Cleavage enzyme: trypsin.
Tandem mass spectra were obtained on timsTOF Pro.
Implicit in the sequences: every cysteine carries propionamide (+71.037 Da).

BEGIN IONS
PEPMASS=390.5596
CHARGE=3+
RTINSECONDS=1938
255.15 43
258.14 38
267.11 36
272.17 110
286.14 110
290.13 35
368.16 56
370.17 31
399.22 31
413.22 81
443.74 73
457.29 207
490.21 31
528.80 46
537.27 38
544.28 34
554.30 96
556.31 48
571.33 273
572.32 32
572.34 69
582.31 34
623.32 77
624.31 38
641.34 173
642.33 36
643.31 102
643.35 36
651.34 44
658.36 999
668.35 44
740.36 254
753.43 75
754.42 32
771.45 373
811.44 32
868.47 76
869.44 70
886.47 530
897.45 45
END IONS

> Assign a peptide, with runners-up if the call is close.
IGLDLSNGKPR (99%)

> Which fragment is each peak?
y2	272.17
y4	457.29
y5	571.33
y6	658.36
y7	771.45
y8	886.47
y8^2	443.74
y10^2	528.80
b4	399.22
y2-NH3	255.15
y5-NH3	554.30
y6-NH3	641.34
y7-H2O	753.43
y7-NH3	754.42
y8-H2O	868.47
y8-NH3	869.44
int. GLD	286.14

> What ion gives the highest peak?
m/z 658.36 corresponds to y6, i.e. the last 6 residues (SNGKPR), charge 1+.